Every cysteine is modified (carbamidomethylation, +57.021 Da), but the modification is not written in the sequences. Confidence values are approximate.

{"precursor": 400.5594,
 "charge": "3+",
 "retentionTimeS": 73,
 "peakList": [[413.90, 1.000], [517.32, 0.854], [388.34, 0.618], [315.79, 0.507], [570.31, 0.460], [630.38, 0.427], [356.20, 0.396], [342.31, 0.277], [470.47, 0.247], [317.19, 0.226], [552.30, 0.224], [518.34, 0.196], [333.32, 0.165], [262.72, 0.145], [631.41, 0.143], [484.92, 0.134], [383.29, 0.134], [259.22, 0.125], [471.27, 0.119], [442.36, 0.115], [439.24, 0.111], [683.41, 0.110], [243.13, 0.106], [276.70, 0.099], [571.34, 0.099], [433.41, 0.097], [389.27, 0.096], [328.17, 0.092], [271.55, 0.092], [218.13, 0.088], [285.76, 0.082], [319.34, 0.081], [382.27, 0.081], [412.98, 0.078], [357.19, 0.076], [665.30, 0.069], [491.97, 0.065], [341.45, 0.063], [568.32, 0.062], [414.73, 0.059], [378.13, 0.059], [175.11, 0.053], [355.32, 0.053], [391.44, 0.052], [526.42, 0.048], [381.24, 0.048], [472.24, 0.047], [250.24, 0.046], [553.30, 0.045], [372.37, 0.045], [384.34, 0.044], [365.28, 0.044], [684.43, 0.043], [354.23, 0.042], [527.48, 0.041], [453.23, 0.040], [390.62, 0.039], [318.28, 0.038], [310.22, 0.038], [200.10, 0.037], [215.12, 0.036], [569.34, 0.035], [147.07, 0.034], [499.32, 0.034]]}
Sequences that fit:
* EMLPVLEAVAK [0.99]
Formula: C54H94N12O16S; Calculated monoisotopic mass: 1198.6631 Da; Precursor mass error: -5.6 ppm; Share of listed intensity explained: 76%
Peak labels: 413.90 y8(2+); 517.32 y5; 388.34 y4; 315.79 y6(2+); 570.31 b5; 630.38 y6; 356.20 b3-H2O; 342.31 b6(2+); 470.47 y9(2+); 317.19 y3; 552.30 b5-H2O; 518.34 y5 M+1; 333.32 b6-H2O(2+); 631.41 y6 M+1; 259.22 y5(2+); 442.36 b8(2+); 683.41 b6; 243.13 b2-H2O; 276.70 b5-H2O(2+); 571.34 b5 M+1; 433.41 b8-H2O(2+); 389.27 y4 M+1; 218.13 y2; 285.76 b5(2+); 357.19 b3-H2O M+1; 553.30 b5-H2O M+1; 365.28 y7(2+); 684.43 b6 M+1; 453.23 b4-H2O; 147.07 y1; 499.32 y5-H2O

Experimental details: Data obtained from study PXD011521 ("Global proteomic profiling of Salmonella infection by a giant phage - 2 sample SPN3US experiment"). The protease used was trypsin. Spectra from LTQ Orbitrap Velos. Fragment masses are of low resolution, good to about 0.5 m/z.